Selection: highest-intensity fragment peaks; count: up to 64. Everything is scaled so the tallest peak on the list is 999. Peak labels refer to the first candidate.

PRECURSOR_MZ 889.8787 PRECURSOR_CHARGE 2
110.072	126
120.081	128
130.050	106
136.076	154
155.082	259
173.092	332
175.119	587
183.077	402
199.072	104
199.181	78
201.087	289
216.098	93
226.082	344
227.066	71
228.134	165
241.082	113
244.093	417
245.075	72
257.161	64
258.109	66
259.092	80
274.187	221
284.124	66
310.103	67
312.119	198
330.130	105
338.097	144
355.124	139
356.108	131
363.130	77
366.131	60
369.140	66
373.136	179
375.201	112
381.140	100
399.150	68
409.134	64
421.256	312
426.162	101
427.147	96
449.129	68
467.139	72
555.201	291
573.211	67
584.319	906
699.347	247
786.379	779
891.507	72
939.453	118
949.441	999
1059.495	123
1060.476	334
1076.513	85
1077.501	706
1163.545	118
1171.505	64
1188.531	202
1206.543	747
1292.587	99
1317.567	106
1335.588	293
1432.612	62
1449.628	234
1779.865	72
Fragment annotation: 175.12 (y1 +R) | 274.19 (y2 +V) | 421.26 (y3 +F) | 584.32 (y4 +Y) | 699.35 (y5 +D) | 786.38 (y6 +S) | 949.44 (y7 +Y) | 1077.50 (y8 +Q) | 1206.54 (y9 +E) | 1335.59 (y10 +E) | 1449.63 (y11 +N) | 201.09 (b2 +EA) | 330.13 (b3 +E) | 573.21 (b5 +NE) | 257.16 (y2-NH3) | 1059.50 (y8-H2O) | 1060.48 (y8-NH3) | 1188.53 (y9-H2O) | 1317.57 (y10-H2O) | 1432.61 (y11-NH3) | 183.08 (b2-H2O) | 312.12 (b3-H2O) | 426.16 (b4-H2O) | 427.15 (b4-NH3) | 555.20 (b5-H2O) | 173.09 (a2) | 216.10 (internal EN-CO) | 226.08 (internal EN-H2O) | 241.08 (internal EE-H2O) | 244.09 (internal EN) | 258.11 (internal EQ) | 259.09 (internal EE) | 355.12 (internal ENE-H2O) | 366.13 (internal YSD) | 373.14 (internal ENE) | 120.08 (immonium F) | 136.08 (immonium Y)
Potential peptides:
1. EAENEEQYSDYFVR [very high, 99%]
Formula: C77H107N19O30
Precursor error: -0.2 ppm
Intensity explained: 80%
Bond coverage: 12 of 13
Observed mass: 1777.743 Da
Order not shown by the fragments: E1-A2

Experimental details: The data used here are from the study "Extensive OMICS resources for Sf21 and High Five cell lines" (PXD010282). Species in the dataset: Spodoptera frugiperda and Trichoplusia ni. Conditions of this sample: strain: Sf21; material: cells; extract: tryptic peptides, high pH reversed-phase prefractionated; method: MaxQuant Andromeda peak list, HCD FTMS. Digestion of the proteins employed trypsin. Fragments with a clear isotope pattern were recalculated as singly charged ions.